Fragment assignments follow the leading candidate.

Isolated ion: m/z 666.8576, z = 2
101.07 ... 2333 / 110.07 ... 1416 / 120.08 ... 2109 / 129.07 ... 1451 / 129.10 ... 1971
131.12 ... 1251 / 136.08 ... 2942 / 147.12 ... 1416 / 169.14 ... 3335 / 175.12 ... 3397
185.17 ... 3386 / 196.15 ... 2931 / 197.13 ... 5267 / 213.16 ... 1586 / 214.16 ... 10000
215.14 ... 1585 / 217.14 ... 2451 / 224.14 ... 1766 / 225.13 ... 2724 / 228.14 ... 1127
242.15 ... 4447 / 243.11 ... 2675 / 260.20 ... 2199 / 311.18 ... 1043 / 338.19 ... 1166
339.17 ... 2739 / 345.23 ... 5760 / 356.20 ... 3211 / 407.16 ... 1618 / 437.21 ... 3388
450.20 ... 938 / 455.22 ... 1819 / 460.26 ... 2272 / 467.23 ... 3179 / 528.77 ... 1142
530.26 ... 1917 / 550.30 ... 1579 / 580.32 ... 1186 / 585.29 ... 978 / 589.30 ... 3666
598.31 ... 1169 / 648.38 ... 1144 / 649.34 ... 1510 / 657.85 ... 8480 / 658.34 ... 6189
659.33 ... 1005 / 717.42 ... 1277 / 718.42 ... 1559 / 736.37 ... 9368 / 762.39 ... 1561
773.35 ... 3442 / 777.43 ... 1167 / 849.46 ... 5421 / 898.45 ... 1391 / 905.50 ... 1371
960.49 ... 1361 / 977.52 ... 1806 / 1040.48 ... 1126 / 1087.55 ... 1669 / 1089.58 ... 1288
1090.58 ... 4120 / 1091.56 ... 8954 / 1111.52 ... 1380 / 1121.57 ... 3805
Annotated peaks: {"101.07": "a1", "120.08": "imm. F", "175.12": "y1", "214.16": "a2", "224.14": "b2-H2O", "225.13": "b2-NH3", "228.14": "int. IN", "242.15": "b2", "243.11": "int. NQ", "338.19": "b3-H2O", "339.17": "b3-NH3", "345.23": "y3", "356.20": "b3", "460.26": "y4", "467.23": "b4-NH3", "580.32": "b5-NH3", "589.30": "y5", "657.85": "prec-H2O++", "658.34": "prec-NH3++", "736.37": "y6", "849.46": "y7", "960.49": "y8-NH3", "977.52": "y8", "1091.56": "y9"}
Candidate sequences:
1. QINQLFEDGIR [almost certain, 99%]
Chemical formula: C58H93N17O19
Precursor error: +13.0 ppm
Explained intensity: 55%
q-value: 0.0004
Source protein: Coenzyme A biosynthesis bifunctional protein CoaBC (coaBC, A0A2X0R907)
Protein positions: 135-145
Protein's organism: Brochothrix thermosphacta
Precursor neutral mass: 1331.701 Da

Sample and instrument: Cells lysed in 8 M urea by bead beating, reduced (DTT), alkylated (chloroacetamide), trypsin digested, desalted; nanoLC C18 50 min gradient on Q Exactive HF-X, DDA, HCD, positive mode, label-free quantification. Sample details: material: bacterial cells; medium: meat simulation medium; time: exponential growth phase. Digested with trypsin. Setup: Q Exactive HF-X, HCD.